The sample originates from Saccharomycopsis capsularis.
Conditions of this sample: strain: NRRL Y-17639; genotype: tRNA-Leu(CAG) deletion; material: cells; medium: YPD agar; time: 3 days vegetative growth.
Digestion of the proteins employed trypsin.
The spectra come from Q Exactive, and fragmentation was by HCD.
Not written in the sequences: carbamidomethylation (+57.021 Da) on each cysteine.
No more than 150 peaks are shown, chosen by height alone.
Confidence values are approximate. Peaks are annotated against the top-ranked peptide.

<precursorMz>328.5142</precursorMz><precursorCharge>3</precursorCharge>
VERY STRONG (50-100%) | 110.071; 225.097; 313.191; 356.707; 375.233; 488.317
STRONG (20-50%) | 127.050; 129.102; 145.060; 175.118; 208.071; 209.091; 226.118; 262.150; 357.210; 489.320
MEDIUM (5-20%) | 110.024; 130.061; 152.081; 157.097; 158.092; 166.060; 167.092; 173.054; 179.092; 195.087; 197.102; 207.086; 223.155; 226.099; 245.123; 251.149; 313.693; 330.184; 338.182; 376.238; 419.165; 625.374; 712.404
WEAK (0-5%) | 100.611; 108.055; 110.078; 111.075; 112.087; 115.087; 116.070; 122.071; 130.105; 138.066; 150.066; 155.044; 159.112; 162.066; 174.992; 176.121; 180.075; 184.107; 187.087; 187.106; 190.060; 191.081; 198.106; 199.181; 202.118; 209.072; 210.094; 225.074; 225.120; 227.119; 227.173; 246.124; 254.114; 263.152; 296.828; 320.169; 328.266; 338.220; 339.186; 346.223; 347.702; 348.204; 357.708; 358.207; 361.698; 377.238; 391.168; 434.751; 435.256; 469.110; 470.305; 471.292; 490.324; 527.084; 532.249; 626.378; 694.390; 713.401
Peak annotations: no assignments
Possible peptides: none found
Neutral mass: 982.521 Da